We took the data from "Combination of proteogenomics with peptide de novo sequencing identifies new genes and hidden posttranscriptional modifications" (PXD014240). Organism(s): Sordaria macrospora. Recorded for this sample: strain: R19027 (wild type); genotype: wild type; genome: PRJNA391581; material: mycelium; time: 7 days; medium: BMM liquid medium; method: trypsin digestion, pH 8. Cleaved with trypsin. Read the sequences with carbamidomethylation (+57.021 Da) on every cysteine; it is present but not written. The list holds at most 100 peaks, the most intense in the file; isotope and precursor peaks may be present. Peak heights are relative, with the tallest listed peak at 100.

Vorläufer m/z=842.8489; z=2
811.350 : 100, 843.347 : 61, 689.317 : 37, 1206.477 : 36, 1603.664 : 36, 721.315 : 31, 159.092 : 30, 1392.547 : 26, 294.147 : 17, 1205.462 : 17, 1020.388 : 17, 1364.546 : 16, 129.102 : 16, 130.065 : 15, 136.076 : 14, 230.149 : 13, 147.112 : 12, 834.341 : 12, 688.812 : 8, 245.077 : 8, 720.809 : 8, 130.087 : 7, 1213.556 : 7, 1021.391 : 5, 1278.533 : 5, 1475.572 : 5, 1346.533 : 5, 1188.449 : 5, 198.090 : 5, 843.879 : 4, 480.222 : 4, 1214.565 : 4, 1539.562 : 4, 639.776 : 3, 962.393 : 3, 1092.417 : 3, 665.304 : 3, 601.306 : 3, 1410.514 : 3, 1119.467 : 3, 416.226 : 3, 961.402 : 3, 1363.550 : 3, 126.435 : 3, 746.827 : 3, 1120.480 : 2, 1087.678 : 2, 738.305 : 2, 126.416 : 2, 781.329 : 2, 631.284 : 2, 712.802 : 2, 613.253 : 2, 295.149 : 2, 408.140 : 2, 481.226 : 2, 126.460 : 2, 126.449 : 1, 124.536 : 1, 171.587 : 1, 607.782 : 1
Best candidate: EDYPERDDANWM(+15.99)K
Confidence: 0.99
Could also be: nothing close
Modifications: oxidation on M12
Molecular formula: C71H101N19O27S
Calculated mass: 1683.6835 Da
Error: -0.2 ppm
Bond coverage: 6 of 12
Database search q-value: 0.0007
Species: Sordaria macrospora
Residues whose order the peaks leave open: E1-D2, P4-D8, A9-N10
Fragment matches:
y(1)-H2O 129.102
y(1)-NH3 130.087
imm. Y 136.076
y(1) 147.112
imm. W 159.092
y(2)-CH4SO 230.149
b(2) 245.077
y(2) 294.147
y(2) M+1 295.149
b(3) 408.140
y(3)-CH4SO 416.226
y(3) 480.222
y(3) M+1 481.226
y(5)-CH4SO 601.306
internal PERDD 613.253
y(5) 665.304
y(11)-CH4SO++ 688.812
y(11)++ 720.809
precursor-NH3++ 834.341
b(8) 1020.388
b(8) M+1 1021.391
b(10)-NH3 1188.449
b(10) 1205.462
y(10)-CH4SO 1213.556
y(10)-CH4SO M+1 1214.565